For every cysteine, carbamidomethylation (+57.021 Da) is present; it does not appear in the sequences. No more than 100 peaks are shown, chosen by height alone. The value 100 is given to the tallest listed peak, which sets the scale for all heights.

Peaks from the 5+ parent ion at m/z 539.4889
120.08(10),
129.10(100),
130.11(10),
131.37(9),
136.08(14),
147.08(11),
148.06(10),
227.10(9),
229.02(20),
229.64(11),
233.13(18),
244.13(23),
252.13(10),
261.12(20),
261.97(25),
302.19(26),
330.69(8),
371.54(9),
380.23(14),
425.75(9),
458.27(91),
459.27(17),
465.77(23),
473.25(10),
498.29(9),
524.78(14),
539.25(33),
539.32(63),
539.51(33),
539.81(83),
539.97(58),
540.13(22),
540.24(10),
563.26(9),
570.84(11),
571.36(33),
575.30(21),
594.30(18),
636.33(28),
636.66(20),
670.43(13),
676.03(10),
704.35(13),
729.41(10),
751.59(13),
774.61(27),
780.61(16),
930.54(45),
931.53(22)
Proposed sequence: KKM(ox)NLGVGAYRDDNGKPYVLPSVR
Estimated confidence: fairly high, 90%
Chemical formula: C118H193N35O35S; Monoisotopic mass: 2692.4119 Da; Explained intensity: 38%; Cleavages seen: 6 of 23; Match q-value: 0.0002; Protein match: Aspartate aminotransferase, mitochondrial (GOT2, P00505); Taxon: Homo sapiens; Observed mass: 2692.408 Da; Order not shown by the fragments: M3-V7, G8-K16, P17-Y18, P21-R24
Annotated peaks:
129.10: b2^2
136.08: Y immonium
229.64: y4^2
233.13: internal PY-CO
261.12: internal PY
458.27: y4
459.27: y4 isotope
465.77: y8^2
571.36: y5
636.33: y17^3
636.66: y17^3 isotope
670.43: y6
930.54: y8

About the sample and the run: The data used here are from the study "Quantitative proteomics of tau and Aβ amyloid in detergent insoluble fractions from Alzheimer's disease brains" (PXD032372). Derived from Homo sapiens. Cleaved with Lys-N. Precursors were fragmented using HCD; instrument: Orbitrap Eclipse.